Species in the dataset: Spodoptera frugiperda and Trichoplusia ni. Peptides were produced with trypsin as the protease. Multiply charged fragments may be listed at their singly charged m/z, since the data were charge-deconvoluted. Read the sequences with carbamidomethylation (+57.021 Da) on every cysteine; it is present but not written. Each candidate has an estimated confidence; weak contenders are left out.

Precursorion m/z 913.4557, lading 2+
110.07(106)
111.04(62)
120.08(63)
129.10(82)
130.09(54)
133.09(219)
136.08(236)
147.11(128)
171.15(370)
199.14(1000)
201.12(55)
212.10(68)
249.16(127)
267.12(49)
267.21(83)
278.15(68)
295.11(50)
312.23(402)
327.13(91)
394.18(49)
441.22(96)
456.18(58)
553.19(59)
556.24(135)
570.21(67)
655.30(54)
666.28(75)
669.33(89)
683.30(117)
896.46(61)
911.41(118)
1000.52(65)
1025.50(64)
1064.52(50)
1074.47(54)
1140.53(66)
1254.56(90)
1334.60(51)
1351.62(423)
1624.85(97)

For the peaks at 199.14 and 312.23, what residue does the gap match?
gap=113.09; residue=leucine or isoleucine (L/I); residue mass=113.08

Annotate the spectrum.
147.11 y1
278.15 y2
441.22 y3
556.24 y4
669.33 y5
896.46 y7
1025.50 y8
1140.53 y9
1254.56 y10
1351.62 y11
199.14 b2
312.23 b3
129.10 y1-H2O
130.09 y1-NH3
1334.60 y11-NH3
171.15 a2
212.10 internal-PN
267.12 internal-YM-CO
295.11 internal-YM
327.13 internal-PND
456.18 internal-PNDE
570.21 internal-PNDEN
683.30 internal-PNDENL
136.08 Imm-Y

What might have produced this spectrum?
VVLYPNDENLIDYMK (firm, 99%)